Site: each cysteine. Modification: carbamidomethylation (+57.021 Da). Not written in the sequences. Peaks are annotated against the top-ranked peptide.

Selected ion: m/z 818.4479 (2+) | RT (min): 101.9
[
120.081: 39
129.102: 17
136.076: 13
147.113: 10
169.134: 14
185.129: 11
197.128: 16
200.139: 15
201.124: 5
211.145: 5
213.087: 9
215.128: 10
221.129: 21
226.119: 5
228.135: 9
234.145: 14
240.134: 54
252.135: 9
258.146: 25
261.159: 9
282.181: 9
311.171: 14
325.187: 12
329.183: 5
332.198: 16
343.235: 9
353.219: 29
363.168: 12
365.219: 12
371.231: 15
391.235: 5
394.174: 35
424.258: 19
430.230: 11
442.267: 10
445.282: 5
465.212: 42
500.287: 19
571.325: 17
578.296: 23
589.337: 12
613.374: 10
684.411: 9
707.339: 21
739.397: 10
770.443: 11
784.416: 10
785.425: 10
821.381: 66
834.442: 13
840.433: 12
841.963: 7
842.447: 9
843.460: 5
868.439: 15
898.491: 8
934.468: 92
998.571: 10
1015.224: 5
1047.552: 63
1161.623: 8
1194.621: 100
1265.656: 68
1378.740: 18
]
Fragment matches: 1194.621 y10, 934.468 y8, 1265.656 y11, 821.381 y7, 1047.552 y9, 240.134 b3-H2O, 465.212 y4, 120.081 imm. F, 394.174 y3, 353.219 b4-H2O, 258.146 b3, 578.296 y5, 707.339 y6, 424.258 b5-H2O, 1378.740 y12, 571.325 b6-H2O, 129.102 y1-H2O, 332.198 internal LAF, 371.231 b4, 200.139 internal IN-CO, 234.145 y2, 589.337 b6, 185.129 internal LA, 442.267 b5, 147.113 y1, 343.235 a4, 228.135 internal IN, 261.159 internal FL, 684.411 b7-H2O, 445.282 internal LAFL
Peptide candidates:
* ASVLAFLINELACSK (confidence 90%)
Precursor mass error: +6.8 ppm
Observed mass: 1634.881 Da
Residues the ladder does not order: A1-V3

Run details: Origin (species): Homo sapiens. Proteins were subjected to digestion with trypsin. These are HCD spectra.